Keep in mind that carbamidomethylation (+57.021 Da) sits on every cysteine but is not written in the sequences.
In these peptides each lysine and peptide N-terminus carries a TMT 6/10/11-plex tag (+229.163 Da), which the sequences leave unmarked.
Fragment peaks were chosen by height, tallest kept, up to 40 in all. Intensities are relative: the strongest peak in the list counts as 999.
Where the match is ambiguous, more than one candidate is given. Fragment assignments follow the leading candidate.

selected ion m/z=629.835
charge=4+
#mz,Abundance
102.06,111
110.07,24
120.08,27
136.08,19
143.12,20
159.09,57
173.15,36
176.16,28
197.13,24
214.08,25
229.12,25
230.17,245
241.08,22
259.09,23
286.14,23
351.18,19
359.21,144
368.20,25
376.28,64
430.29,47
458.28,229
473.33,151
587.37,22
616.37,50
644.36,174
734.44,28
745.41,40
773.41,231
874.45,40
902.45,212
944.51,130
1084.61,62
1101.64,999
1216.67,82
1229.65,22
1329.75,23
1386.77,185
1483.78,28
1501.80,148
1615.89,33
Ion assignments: y1 = 376.28, y2 = 473.33, y3 = 587.37, y4 = 734.44, y7 = 1101.64, y8 = 1216.67, y9 = 1329.75, y10 = 1386.77, y11 = 1501.80, b1 = 359.21, b2 = 458.28, b3 = 644.36, b4 = 773.41, b5 = 902.45, y7-NH3 = 1084.61, y11-H2O = 1483.78, a2 = 430.29, a3 = 616.37, a4 = 745.41, a5 = 874.45, internal LD = 229.12, internal EE-H2O = 241.08, internal EE = 259.09, internal LDG = 286.14, internal PNR = 368.20, immonium E = 102.06, immonium F = 120.08, immonium W = 159.09, cleaved tag = 230.17
Best candidate: EVWEELDGLDPNRFNPK - almost certain
Mods: only the fixed ones | Calculated mass: 2515.3113 Da | Explained intensity: 90% | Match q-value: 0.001 | Taxon: Homo sapiens | Precursor neutral mass: 2515.311 Da

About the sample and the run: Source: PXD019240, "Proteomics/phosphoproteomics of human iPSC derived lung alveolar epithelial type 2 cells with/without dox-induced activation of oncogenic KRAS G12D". Species of origin: Homo sapiens. Sample details: strain: iPSC line with NKX2-1 GFP and SFTPC tdTomato reporters; material: iPSC-derived alveolar epithelial type 2 cells; genotype: doxycycline-inducible KRAS G12D in AAVS1; extract: whole proteome; tmt mix: doxycycline vs vehicle. Proteolysis was carried out with trypsin. Which instrument? Q Exactive HF-X. The software merged each recognised isotope cluster into one peak at charge 1.